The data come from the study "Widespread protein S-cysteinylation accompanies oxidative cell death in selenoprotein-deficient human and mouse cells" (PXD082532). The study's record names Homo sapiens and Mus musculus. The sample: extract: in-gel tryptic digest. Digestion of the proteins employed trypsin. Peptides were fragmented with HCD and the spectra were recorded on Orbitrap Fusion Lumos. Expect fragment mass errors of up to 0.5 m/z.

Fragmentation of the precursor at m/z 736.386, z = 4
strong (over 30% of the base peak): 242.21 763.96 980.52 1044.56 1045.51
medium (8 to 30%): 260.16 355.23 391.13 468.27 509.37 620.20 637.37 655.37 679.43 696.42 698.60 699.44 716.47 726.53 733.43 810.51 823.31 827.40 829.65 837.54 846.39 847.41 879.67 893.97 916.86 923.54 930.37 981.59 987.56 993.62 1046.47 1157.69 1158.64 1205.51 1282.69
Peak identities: 242.21: b2+; 260.16: y2+; 355.23: b3+; 468.27: b4+; 637.37: y5-H2O+; 655.37: y5+; 679.43: b6-NH3+; 696.42: b6+; 726.53: y6+; 810.51: b7-NH3+; 827.40: b7+; 923.54: b8-NH3+; 930.37: y8+; 987.56: y9+; 1044.56: y10+; 1045.51: y10+ iso1; 1157.69: y11+; 1158.64: y11+ iso1; 1282.69: b11+
Candidate peptides:
* IQLINNMLDKVNEM[Oxidation]IIGGGM[Oxidation]AFTFLK - secure
Modified residues: oxidation on M14 and oxidation on M20
Elemental formula: C131H216N32O38S3
Monoisotopic mass: 2941.5115 Da
Share of listed intensity explained: 53%
Bonds covered: 13 of 25
Residues whose order the peaks leave open: I1-Q2, L8-V11, N12-I15, G19-M20, F22-F24, L25-K26